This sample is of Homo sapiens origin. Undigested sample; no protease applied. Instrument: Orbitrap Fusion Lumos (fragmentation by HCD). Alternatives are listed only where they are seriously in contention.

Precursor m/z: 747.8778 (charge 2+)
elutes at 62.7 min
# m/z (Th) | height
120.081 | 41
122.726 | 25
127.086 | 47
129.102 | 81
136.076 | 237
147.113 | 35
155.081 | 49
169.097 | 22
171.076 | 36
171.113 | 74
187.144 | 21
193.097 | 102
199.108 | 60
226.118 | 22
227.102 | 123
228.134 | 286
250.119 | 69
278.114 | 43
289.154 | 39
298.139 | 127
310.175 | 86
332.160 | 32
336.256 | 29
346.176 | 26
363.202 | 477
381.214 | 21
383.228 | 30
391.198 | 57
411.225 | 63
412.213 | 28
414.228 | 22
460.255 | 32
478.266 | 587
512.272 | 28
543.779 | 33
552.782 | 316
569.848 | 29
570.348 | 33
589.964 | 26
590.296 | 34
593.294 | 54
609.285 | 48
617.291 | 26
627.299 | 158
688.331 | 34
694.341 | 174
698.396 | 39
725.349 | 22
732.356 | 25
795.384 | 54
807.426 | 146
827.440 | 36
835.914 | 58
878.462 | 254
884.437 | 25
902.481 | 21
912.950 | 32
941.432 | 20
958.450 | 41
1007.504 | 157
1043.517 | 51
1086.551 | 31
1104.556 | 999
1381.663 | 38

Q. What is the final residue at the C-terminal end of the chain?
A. That is lysine (K).

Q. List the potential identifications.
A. LGGYPEAITDPAYK
Match probability: 0.99

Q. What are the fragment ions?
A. y10 (1104.556); y4 (478.266); y3-H2O (363.202); y10 2+ (552.782); b3 (228.134); y8 (878.462); imm Y (136.076); y6 (694.341); internal-PEAITD (627.299); y9 (1007.504); y7 (807.426); internal-PEA (298.139); internal-PE (227.102); y2 (310.175); y1-H2O (129.102); b2 (171.113); internal-PEAI (411.225); internal-PE-CO (199.108); b4 (391.198); y5 (593.294); internal-GGY (278.114); y13 (1381.663); y1 (147.113); b7 (688.331); y10-H2O 2+ (543.779); y4-H2O (460.255); internal-PAY (332.160); y10-H2O (1086.551); internal-PEAIT (512.272); b6 (617.291); internal-PA (169.097); y3 (381.214)

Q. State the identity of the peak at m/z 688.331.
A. Identity of m/z 688.331: b7 - the first 7 residues (LGGYPEA), charge 1+.